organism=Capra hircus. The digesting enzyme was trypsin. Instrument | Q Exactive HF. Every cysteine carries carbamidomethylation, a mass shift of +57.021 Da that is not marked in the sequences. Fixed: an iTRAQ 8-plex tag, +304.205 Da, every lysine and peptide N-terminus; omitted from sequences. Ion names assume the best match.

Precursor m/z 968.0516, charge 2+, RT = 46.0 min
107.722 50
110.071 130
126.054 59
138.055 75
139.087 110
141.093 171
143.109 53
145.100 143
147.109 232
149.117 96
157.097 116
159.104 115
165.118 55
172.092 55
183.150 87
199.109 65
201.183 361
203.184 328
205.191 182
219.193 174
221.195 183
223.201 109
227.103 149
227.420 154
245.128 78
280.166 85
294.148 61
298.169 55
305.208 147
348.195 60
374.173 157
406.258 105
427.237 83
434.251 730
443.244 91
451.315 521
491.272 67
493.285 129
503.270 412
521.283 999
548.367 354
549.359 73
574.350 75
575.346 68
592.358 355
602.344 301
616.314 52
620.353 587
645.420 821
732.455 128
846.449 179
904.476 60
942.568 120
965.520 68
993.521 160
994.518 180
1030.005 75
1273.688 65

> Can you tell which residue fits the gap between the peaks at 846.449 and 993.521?
The interval measures 147.072 and matches phenylalanine (F), residue mass 147.068.

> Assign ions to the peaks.
451.315 (y1 +K) | 548.367 (y2 +P) | 645.420 (y3 +P) | 732.455 (y4 +S) | 434.251 (b1 +E) | 521.283 (b2 +S) | 620.353 (b3 +V) | 846.449 (b5 +PE) | 993.521 (b6 +F) | 503.270 (b2-H2O) | 602.344 (b3-H2O) | 406.258 (a1) | 493.285 (a2) | 592.358 (a3) | 965.520 (a6) | 199.109 (internal PE-CO) | 227.103 (internal PE) | 245.128 (internal FP) | 305.208 (whole tag) | 994.518 (b6 M+1)

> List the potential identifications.
ESVPEFPLSPPK
Match confidence: almost certain, 99%

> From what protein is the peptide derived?
Stathmin (A0A8C2NA39), residues 30 to 41 (other genes whose proteins hold it: 2).

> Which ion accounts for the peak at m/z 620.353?
Peak m/z 620.353 -> b3: the first 3 residues (ESV), charge 1+.

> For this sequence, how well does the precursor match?
Theoretical m/z 968.0560; mass error -4.5 ppm.

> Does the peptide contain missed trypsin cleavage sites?
Missed sites: 0.